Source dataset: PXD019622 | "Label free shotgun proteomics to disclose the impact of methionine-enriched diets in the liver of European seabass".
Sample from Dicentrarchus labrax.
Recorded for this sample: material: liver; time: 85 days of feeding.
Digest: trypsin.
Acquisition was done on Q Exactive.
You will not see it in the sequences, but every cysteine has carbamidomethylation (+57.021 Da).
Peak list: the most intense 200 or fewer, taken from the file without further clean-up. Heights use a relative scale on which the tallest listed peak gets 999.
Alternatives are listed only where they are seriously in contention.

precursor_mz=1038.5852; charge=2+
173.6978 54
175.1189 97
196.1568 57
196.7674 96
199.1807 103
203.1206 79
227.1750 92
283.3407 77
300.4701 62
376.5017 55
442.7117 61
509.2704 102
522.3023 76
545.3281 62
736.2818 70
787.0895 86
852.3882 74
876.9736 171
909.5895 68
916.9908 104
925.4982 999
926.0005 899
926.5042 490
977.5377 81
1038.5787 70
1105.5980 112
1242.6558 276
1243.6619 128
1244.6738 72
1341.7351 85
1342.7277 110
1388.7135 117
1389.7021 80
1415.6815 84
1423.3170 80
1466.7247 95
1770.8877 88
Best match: IIPPGSGIVHQVNLEYLAR 0.90
Mods: none | Formula: C95H154N26O26 | Precursor mass error: +1.5 ppm | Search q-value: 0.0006
Peak identities:
  175.1189 y1
  199.1807 a2
  227.1750 b2
  509.2704 internal PPGSGI
  522.3023 y4
  876.9736 y16^2
  916.9908 y17-17^2
  925.4982 y17^2
  926.0005 y17^2 M+1
  926.5042 y17^2 M+2
  977.5377 y8
  1038.5787 parent^2
  1105.5980 y9
  1242.6558 y10
  1243.6619 y10 M+1
  1244.6738 y10 M+2
  1341.7351 y11
  1342.7277 y11 M+1